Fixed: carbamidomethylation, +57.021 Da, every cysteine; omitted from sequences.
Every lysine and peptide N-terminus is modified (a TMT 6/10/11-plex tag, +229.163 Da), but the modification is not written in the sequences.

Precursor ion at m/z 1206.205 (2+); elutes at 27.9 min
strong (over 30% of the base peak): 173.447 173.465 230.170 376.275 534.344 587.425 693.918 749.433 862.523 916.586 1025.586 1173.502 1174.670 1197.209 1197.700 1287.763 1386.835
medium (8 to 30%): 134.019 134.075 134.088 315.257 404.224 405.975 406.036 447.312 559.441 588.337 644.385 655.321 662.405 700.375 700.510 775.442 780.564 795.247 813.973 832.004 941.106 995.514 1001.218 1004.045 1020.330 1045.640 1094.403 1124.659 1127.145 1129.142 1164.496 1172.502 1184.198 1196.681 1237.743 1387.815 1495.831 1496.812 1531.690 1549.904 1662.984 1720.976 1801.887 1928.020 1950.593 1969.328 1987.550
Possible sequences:
1. KLTDEEIVYISQSAK: 0.99
Mods: only the fixed ones
Elemental formula: C100[13C]12H186N21[15N]3O33
Calculated mass: 2410.3928 Da
Explained intensity: 60%
Protein match: Gamma carbonic anhydrase 2, mitochondrial (GAMMACA2, Q9C6B3)
Position in protein: 191-205
Taxon: Arabidopsis thaliana
Observed mass: 2410.395 Da
Order not shown by the fragments: T3-D4
Labelled peaks:
* 230.17 = whole tag
* 916.59 = b4
* 1197.70 = precursor-NH3(2+)
* 749.43 = y5
* 376.28 = y1
* 1025.59 = y7
* 587.43 = b1
* 693.92 = b8(2+)
* 1197.21 = precursor-H2O(2+)
* 1287.76 = b7
* 1174.67 = b6
* 1386.84 = b8
* 862.52 = y6
* 534.34 = y3
* 700.51 = b2
* 1549.90 = b9
* 1495.83 = y11
* 447.31 = y2
* 662.41 = y4
* 1124.66 = y8
* 644.39 = b7(2+)
* 559.44 = a1
* 1237.74 = y9
* 1045.64 = b5
* 775.44 = b9(2+)
* 1662.98 = b10
* 832.00 = b10(2+)

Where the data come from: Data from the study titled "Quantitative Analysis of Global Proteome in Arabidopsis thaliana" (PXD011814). The sample was prepared from Arabidopsis thaliana. Conditions of this sample: material: seedling. Digestion was done with trypsin. The fragmentation method was HCD, and the measurements were made on Q Exactive.